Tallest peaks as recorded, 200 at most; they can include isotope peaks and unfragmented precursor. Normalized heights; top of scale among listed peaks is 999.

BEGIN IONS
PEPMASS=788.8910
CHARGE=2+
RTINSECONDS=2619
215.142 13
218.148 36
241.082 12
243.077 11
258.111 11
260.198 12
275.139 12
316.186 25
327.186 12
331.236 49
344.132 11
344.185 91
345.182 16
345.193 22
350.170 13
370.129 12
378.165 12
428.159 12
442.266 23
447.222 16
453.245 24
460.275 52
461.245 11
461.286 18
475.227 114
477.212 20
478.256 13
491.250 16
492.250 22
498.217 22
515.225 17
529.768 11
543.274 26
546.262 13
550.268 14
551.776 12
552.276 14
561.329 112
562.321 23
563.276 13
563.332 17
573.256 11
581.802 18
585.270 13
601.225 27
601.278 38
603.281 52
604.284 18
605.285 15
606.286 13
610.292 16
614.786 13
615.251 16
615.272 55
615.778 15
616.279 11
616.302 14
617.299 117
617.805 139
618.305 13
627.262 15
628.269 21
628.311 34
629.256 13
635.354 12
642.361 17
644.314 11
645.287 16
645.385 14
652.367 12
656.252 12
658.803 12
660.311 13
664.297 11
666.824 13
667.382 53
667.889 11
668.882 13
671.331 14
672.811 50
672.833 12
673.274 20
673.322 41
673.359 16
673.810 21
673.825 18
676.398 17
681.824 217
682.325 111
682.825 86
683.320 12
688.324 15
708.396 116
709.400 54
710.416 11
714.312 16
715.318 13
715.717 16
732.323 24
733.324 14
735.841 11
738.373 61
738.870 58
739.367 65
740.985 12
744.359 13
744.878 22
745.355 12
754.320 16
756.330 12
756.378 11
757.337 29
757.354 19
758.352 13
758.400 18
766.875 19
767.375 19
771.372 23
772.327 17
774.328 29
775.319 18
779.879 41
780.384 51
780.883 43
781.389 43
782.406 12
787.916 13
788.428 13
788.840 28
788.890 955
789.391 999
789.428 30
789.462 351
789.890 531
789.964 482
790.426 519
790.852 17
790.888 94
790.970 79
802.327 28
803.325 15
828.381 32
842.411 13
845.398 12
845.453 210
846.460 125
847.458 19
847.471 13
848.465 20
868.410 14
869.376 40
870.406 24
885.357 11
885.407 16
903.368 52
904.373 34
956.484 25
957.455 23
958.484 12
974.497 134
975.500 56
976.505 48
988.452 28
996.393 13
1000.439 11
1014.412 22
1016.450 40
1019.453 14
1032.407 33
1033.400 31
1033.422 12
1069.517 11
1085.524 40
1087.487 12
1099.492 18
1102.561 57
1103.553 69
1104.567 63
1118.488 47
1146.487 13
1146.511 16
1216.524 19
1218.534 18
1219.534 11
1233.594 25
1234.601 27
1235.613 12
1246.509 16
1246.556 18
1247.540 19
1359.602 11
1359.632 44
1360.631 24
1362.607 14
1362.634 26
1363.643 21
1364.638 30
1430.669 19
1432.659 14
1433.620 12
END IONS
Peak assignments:
* 218.148 = y2
* 331.236 = y3
* 460.275 = y4
* 561.329 = y5
* 708.396 = y6
* 845.453 = y7
* 974.497 = y8
* 1102.561 = y9
* 551.776 = y9++
* 1233.594 = y10
* 617.299 = y10++
* 1362.634 = y11
* 681.824 = y11++
* 738.373 = y12++
* 215.142 = b2
* 344.185 = b3
* 475.227 = b4
* 603.281 = b5
* 732.323 = b6
* 869.376 = b7
* 1016.450 = b8
* 1246.556 = b10
* 1359.632 = b11
* 1430.669 = b12
* 442.266 = y4-H2O
* 956.484 = y8-H2O
* 957.455 = y8-NH3
* 1085.524 = y9-NH3
* 543.274 = y9-NH3++
* 672.811 = y11-H2O++
* 673.322 = y11-NH3++
* 585.270 = b5-H2O
* 714.312 = b6-H2O
* 1099.492 = b9-H2O
* 615.251 = b10-NH3++
* 316.186 = a3
* 779.879 = p-H2O++
* 780.384 = p-NH3++
* 788.890 = p++
* 258.111 = int. QE
* 378.165 = int. FTE
* 491.250 = int. FTEI
* 515.225 = int. EHFT
* 552.276 = y9++ M+1
* 604.284 = b5 M+1
* 617.805 = y10++ M+1
* 618.305 = y10++ M+2
* 673.825 = y11-NH3++ M+1
* 682.325 = y11++ M+1
* 682.825 = y11++ M+2
* 683.320 = y11++ M+3
* 709.400 = y6 M+1
* 715.318 = b6-H2O M+1
* 733.324 = b6 M+1
* 738.870 = y12++ M+1
* 739.367 = y12++ M+2
* 780.883 = p-NH3++ M+1
* 781.389 = p-NH3++ M+2
* 789.391 = p++ M+1
* 789.890 = p++ M+2
* 846.460 = y7 M+1
* 847.458 = y7 M+2
* 848.465 = y7 M+3
* 975.500 = y8 M+1
* 976.505 = y8 M+2
* 1234.601 = y10 M+1
* 1235.613 = y10 M+2
* 1360.631 = b11 M+1
* 1363.643 = y11 M+1
* 1364.638 = y11 M+2
Peptide call: TLEMQEHFTEIAK (prob. 99%)
PTMs: none; Chemical formula: C69H109N17O23S; Precursor error: +4.5 ppm; Cleavages seen: 12 of 12; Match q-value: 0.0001; Neutral mass: 1575.767 Da; Residues the ladder does not order: none

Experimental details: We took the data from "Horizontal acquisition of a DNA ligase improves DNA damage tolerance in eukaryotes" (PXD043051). The sample was taken from Adineta vaga. The sample: material: whole animal soluble protein extract. The protein sample was treated with trypsin for digestion. MS/MS acquired on timsTOF Pro.